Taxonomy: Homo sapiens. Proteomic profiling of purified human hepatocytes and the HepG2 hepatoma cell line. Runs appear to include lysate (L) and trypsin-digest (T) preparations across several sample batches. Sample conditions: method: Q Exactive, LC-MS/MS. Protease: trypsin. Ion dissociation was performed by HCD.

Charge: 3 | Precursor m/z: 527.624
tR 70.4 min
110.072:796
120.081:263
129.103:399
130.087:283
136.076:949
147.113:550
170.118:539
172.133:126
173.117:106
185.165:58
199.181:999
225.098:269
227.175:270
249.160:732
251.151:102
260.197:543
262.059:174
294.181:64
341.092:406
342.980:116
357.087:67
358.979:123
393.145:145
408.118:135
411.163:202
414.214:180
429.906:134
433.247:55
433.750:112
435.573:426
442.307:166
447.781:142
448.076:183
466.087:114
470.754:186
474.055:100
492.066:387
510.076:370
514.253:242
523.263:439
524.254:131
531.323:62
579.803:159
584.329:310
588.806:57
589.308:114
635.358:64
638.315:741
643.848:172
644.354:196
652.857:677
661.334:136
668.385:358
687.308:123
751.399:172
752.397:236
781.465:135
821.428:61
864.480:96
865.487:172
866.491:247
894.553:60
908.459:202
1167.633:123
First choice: YIHSADIIHRDLK (confidence 99%)
Modified residues: none; Monoisotopic mass: 1579.8471 Da; Backbone bonds with an ion: 8 of 12; Neutral mass: 1579.850 Da; Stretches of unproven order: Y1-I2, S4-D6, R10-D11
Ions assigned:
| m/z | ion |
|---|---|
| 136.076 | imm(Y) |
| 110.072 | imm(H) |
| 249.160 | a2 |
| 652.857 | y11^2 |
| 147.113 | y1 |
| 260.197 | y2 |
| 435.573 | y11^3 |
| 129.103 | y1-H2O |
| 668.385 | y5 |
| 584.329 | y10^2 |
| 130.087 | y1-NH3 |
| 411.163 | int HSAD |
| 644.354 | y11-H2O^2 M+1 |
| 414.214 | b3 |
| 643.848 | y11-H2O^2 |
| 447.781 | y7^2 |
| 661.334 | b11^2 |
| 781.465 | y6 |
| 687.308 | b6 |
| 531.323 | y4 |
| 894.553 | y7 |